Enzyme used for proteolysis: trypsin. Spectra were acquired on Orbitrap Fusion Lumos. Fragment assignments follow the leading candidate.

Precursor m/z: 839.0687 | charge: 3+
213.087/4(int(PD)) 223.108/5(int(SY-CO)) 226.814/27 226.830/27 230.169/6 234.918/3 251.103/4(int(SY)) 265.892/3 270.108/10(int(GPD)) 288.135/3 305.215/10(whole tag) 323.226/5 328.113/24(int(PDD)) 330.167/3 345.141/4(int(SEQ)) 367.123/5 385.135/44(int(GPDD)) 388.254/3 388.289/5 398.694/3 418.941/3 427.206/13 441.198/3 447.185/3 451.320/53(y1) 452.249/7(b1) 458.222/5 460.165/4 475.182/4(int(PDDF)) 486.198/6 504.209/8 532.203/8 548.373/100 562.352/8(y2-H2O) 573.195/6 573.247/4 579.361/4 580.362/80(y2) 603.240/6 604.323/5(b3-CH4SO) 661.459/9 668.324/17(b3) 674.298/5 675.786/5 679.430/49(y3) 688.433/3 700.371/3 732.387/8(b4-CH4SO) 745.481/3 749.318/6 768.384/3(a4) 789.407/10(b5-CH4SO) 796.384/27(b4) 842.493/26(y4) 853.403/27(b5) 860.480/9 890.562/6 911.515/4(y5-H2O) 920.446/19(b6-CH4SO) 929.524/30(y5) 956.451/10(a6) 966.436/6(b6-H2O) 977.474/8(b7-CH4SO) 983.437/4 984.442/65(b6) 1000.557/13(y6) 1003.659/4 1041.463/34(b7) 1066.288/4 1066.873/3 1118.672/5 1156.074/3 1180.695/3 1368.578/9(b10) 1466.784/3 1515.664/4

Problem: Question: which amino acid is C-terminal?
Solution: Lysine [K].

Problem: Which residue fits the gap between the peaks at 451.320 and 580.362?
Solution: It works out to 129.042, which fits glutamate (E) (residue mass 129.043).

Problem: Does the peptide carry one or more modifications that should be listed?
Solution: Yes; a TMTpro tag on the N-terminus, oxidation on M1 and a TMTpro tag on K17.

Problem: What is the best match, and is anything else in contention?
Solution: [TMTpro]-M[Oxidation]SEQGMGPDDFASYVEK[TMTpro]
Certainty: 99%

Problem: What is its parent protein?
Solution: Trigger factor (tig, Q6MH01), residues 323 to 339.